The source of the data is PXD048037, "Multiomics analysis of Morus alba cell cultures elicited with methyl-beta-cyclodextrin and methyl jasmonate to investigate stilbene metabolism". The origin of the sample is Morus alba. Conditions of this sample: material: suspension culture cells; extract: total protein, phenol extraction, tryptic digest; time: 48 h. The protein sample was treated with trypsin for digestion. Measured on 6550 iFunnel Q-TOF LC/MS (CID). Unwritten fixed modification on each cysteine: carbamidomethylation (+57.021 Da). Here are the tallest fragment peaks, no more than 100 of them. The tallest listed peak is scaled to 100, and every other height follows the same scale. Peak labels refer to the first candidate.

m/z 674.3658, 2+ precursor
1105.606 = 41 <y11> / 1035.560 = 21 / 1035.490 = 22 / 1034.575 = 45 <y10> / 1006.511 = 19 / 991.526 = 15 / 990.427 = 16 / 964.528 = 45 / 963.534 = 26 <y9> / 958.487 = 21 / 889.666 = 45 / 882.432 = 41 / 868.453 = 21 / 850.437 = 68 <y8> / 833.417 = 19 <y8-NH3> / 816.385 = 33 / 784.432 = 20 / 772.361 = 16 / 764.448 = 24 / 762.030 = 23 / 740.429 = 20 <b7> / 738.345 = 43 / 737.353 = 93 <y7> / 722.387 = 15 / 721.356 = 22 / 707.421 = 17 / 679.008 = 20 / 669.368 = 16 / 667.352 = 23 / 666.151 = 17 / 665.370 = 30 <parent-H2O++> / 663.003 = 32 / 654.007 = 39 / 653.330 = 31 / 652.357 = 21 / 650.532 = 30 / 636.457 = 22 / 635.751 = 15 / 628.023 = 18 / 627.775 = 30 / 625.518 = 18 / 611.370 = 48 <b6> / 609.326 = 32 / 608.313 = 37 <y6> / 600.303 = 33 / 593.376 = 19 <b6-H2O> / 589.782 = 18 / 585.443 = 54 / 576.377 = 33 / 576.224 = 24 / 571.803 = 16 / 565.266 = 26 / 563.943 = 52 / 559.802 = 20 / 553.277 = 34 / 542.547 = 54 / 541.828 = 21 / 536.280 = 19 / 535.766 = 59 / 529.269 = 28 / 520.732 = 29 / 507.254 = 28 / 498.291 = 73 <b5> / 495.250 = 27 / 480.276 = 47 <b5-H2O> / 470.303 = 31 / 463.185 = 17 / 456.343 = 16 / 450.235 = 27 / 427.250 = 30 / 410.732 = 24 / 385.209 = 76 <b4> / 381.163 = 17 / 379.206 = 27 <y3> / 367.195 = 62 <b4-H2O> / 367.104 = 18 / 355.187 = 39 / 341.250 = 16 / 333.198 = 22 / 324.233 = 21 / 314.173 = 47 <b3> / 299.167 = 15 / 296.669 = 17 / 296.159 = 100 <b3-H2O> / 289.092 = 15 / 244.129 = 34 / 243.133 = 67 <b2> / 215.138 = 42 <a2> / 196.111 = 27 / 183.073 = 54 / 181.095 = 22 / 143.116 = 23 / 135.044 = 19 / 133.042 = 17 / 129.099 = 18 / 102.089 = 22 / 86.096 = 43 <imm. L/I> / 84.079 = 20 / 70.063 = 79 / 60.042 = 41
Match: EIAALIETGAFGR 0.99
Calculated monoisotopic mass: 1346.7194 Da | Matched intensity: 33% | Neutral mass: 1346.717 Da | Residues the ladder does not order: E1-I2, T8-A10, F11-R13